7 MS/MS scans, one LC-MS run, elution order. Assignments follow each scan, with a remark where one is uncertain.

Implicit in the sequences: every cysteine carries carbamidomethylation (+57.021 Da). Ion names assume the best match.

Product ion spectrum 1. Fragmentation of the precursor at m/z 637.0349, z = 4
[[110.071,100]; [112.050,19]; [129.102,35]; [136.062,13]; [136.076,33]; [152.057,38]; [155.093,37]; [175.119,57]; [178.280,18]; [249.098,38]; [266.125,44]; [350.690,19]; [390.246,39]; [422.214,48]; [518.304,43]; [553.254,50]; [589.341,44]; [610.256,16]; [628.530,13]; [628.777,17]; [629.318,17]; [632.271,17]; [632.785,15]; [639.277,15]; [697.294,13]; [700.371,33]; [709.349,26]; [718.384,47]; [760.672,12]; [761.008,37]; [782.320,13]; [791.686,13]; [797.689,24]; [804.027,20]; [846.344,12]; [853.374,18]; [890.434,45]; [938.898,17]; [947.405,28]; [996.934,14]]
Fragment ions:
Imm-H 110.071
Imm-Y 136.076
y1 175.119
b2-NH3 249.098
b2 266.125
y6-H2O++ 350.690
y3 390.246
b4 422.214
y4 518.304
b5 553.254
y5 589.341
precursor-NH3++++ 632.785
y6-H2O 700.371
b7 709.349
y6 718.384
y21+++ 760.672
y15++ 853.374
y8 890.434
y17-NH3++ 938.898
y17++ 947.405
y18++ 996.934
Peptide call: HQGVMVGMGQKDSYVGDEAQSKR + a calcium ion in place of two protons (+37.947 Da) (site open)
Match probability: 90%

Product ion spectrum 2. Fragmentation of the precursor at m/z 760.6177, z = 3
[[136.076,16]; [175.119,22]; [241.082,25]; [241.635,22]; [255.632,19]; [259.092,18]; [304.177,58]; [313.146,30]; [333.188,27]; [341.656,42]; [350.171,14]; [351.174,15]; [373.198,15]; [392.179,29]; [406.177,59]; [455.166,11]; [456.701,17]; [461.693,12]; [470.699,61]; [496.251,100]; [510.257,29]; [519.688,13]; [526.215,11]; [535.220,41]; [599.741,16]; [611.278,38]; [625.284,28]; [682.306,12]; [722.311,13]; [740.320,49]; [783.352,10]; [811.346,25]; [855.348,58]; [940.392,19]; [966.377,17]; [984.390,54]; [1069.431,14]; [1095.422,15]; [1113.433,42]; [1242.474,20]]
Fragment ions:
Imm-Y 136.076
y1 175.119
internal-EE-H2O 241.082
b4-H3PO4++ 255.632
internal-EE 259.092
b2 304.177
b5-H3PO4++ 313.146
y3 333.188
b6-H3PO4++ 341.656
b3-H3PO4 373.198
b7-H3PO4++ 406.177
b7++ 455.166
b8-H3PO4++ 470.699
y4 496.251
b4-H3PO4 510.257
b8++ 519.688
b9-H3PO4++ 535.220
b10-H3PO4++ 599.741
y5 611.278
b5-H3PO4 625.284
b6-H3PO4 682.306
y6-H2O 722.311
y6 740.320
b7-H3PO4 811.346
y7 855.348
b8-H3PO4 940.392
y8-H2O 966.377
y8 984.390
b9-H3PO4 1069.431
y9-H2O 1095.422
y9 1113.433
y10 1242.474
Peptide call: RFS(ph)HDGEEEEEDEDYGTR
Match probability: 98%
Formula: C89H127N26O43P
Theoretical neutral mass: 2278.8288 Da
Mass error: +1.1 ppm
Share of listed intensity explained: 88%

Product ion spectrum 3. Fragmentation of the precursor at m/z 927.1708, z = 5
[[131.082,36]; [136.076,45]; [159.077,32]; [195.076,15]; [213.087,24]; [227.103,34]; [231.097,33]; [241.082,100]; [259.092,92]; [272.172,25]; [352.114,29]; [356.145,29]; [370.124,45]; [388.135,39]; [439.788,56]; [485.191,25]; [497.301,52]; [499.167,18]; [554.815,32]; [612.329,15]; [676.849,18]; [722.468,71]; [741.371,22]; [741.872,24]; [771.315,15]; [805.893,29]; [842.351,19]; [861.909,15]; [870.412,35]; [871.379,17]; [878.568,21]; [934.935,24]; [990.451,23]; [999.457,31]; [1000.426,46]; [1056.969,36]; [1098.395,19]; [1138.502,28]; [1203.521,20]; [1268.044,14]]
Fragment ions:
a2 131.082
Imm-Y 136.076
b2 159.077
internal-EP 227.103
internal-EE-CO 231.097
internal-EE-H2O 241.082
internal-EE 259.092
y2 272.172
internal-EEP 356.145
internal-EEE-H2O 370.124
internal-EEE 388.135
y7++ 439.788
internal-EEEP 485.191
y8++ 497.301
y9++ 554.815
y10++ 612.329
y11++ 676.849
y6 722.468
y12++ 741.371
y12++ M+1 741.872
y13++ 805.893
y14++ 870.412
b9-H3PO4 871.379
y7 878.568
y15++ 934.935
y16-H2O++ 990.451
y16++ 999.457
b10-H3PO4 1000.426
y17++ 1056.969
b10 1098.395
y18++ 1138.502
Peptide call: SAAGS(ph)EKEEEPEEEEEEEEEYDEEEEEEDDDRPPKKPR
Match probability: 75%

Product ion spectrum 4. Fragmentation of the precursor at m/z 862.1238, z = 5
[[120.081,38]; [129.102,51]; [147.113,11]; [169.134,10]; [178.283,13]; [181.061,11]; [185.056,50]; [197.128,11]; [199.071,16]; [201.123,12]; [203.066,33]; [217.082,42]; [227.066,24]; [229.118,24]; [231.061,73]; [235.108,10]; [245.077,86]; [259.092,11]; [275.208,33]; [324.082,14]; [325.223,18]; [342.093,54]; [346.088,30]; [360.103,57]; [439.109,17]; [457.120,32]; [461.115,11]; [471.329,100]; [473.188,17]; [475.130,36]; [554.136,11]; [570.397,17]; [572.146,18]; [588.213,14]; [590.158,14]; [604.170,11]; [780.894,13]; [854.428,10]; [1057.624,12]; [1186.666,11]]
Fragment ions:
Imm-F 120.081
y1-H2O 129.102
y1 147.113
a2 201.123
b2 229.118
y2 275.208
internal-KVP 325.223
internal-DED-H2O 342.093
internal-DDD 346.088
internal-DED 360.103
internal-DDDD 461.115
y4 471.329
b4 473.188
internal-DEDD 475.130
y5 570.397
b5 588.213
y9 1057.624
y10 1186.666
Peptide call: LDEDDEDDDEDDEDDEDDDDDDFDEEETEEKVPVKK as its M+1 isotope
Match probability: 90%
Formula: C170H245N39O92
Theoretical neutral mass: 4304.5692 Da
Share of listed intensity explained: 51%

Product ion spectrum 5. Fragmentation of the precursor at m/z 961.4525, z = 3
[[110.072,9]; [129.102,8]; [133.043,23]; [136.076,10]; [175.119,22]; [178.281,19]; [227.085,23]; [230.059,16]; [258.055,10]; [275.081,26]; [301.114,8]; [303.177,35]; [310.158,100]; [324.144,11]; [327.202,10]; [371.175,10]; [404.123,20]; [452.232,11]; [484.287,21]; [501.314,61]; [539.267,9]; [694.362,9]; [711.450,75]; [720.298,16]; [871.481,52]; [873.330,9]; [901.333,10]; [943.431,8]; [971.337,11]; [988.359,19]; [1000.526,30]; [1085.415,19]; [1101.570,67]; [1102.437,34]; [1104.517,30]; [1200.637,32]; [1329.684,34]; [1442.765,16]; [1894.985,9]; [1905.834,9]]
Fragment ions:
Imm-H 110.072
a1 133.043
y1 175.119
b2-NH3 258.055
b2 275.081
internal-PTK 327.202
internal-CPI 371.175
b3 404.123
internal-PK(bio) 452.232
y4-NH3 484.287
y4 501.314
internal-SPK(bio) 539.267
internal-PK(bio)IE 694.362
y6 711.450
b10++ 720.298
y7 871.481
a7 873.330
b7 901.333
b8-NH3 971.337
b8 988.359
y8 1000.526
b9 1085.415
y9 1101.570
y10 1200.637
y11 1329.684
y12 1442.765
Peptide call: CNESLCHSPK(bio)IEVTECPIPTKR as its M+1 isotope
Match probability: 90%
Formula: C120H197N35O39S4
Theoretical neutral mass: 2880.3391 Da
Share of listed intensity explained: 66%

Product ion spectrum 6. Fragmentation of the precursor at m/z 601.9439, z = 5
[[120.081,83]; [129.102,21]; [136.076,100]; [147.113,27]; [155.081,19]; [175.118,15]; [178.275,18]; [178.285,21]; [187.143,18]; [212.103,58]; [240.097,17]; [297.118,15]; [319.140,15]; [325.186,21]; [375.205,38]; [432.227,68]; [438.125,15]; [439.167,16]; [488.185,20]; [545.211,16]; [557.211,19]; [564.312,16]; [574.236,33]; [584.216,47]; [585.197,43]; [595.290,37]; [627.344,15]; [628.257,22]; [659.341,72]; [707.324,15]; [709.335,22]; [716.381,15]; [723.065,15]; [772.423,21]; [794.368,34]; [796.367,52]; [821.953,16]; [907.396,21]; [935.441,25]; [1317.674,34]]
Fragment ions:
y1-H2O 129.102
y1 147.113
b7 627.344
y9++ 659.341
y11++ 772.423
y12++ 821.953
y9 1317.674
Peptide call: VTIAQGGVLPNIQAVLLPKK(bio)TESHHK as its M+1 isotope
Match probability: 20%
Lower-ranked matches: VTIAQGGVLPNIQAVLLPK(bio)KTESHHK as its M+1 isotope (15%)
The doubt is over which residue is modified.

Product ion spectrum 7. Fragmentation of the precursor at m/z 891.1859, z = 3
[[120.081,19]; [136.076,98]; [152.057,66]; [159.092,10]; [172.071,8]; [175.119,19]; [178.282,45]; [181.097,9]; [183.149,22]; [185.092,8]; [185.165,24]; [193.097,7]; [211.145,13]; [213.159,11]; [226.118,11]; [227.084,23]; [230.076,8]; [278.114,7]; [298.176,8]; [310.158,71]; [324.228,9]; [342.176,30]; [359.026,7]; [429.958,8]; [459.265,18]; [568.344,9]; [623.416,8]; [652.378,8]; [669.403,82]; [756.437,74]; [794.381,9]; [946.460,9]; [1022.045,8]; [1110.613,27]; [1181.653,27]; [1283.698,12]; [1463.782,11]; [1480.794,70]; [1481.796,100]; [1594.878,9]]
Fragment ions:
y1 175.119
a2 185.165
b2 213.159
internal-LSP 298.176
internal-PIL 324.228
internal-LNN 342.176
y4 459.265
b6 623.416
y6-NH3 652.378
y6 669.403
y7 756.437
y8 1110.613
y9 1181.653
y12-NH3 1463.782
y12 1480.794
y12 M+1 1481.796
Peptide call: VLSPILLNNILPTTAK(bio)SPLGNIR as its M+1 isotope
Match probability: 40%

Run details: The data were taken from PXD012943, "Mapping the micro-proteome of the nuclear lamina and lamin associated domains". The sample derives from Mus musculus. Protein digestion was performed with trypsin. The instrument was LTQ Orbitrap, and the fragmentation method was HCD.